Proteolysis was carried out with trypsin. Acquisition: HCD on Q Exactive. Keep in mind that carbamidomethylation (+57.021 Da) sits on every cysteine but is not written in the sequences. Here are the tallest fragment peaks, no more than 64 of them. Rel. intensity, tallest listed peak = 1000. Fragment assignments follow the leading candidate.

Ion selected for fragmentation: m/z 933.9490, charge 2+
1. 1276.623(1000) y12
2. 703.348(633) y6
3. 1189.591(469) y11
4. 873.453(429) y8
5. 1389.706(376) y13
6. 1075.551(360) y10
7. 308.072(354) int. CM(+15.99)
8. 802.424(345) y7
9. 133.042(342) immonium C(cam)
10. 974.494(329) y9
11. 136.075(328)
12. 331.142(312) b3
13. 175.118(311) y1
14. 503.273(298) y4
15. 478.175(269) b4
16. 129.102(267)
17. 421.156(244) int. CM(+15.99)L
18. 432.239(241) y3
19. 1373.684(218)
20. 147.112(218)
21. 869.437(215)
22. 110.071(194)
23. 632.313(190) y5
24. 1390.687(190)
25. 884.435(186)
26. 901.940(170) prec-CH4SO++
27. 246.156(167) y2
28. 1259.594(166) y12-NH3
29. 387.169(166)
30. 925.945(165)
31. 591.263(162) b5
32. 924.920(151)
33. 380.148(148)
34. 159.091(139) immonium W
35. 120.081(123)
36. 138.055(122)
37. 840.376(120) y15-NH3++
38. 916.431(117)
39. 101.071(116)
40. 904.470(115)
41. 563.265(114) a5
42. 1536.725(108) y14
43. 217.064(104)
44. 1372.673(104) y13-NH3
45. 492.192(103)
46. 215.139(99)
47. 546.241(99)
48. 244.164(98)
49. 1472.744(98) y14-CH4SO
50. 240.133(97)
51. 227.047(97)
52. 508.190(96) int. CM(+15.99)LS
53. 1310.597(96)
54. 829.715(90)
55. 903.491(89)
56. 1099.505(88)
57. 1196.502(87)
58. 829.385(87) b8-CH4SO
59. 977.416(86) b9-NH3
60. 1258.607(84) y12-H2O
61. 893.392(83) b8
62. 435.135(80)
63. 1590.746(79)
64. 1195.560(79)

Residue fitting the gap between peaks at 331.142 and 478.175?
Measured gap 147.033 versus residue mass 147.035: a match to methionine (M) with oxidation.

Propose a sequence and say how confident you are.
1) AVCM(+15.99)LSNTTAVAEAWAR: 0.99

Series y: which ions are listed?
y1, y2, y3, y4, y5, y6, y7, y8, y9, y10, y11, y12, y13 and y14.